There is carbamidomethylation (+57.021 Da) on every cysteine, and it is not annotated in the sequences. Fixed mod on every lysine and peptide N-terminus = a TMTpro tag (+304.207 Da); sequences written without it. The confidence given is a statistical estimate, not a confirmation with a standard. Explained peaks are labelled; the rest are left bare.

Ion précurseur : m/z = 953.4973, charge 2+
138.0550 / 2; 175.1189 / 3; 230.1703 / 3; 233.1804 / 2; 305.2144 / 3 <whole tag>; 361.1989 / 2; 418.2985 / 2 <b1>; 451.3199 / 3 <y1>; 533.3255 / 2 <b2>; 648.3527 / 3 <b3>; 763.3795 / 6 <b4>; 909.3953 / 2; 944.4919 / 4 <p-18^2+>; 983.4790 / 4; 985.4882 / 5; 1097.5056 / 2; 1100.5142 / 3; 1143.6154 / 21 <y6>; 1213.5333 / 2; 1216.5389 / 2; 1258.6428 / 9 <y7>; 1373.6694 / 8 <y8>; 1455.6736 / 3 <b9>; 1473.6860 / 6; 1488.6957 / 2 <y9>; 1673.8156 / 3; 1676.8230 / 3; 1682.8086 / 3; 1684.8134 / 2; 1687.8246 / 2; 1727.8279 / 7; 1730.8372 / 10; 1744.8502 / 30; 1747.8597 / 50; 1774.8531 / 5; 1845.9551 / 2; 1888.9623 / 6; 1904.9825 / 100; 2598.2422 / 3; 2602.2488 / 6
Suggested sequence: LDDDFREMEK (probable, 85%) / LDDDFKEMER (unlikely, 10%)
Monoisotopic mass: 1904.9799 Da; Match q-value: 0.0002; From protein: Endophilin-A2 (Sh3gl1, O35964); Species: Rattus norvegicus

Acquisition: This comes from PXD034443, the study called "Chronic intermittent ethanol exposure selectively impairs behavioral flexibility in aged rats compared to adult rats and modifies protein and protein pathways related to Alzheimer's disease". Sample species: Rattus norvegicus. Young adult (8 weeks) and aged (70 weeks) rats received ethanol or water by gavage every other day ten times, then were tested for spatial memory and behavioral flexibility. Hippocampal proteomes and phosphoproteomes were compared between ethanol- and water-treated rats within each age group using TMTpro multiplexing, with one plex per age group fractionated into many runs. Sample details: material: hippocampus; time: aged (70 weeks old at start); tmt mix: ethanol gavage and water gavage rats; fraction: 16. The digestion used trypsin. Analysis was carried out on Q Exactive HF.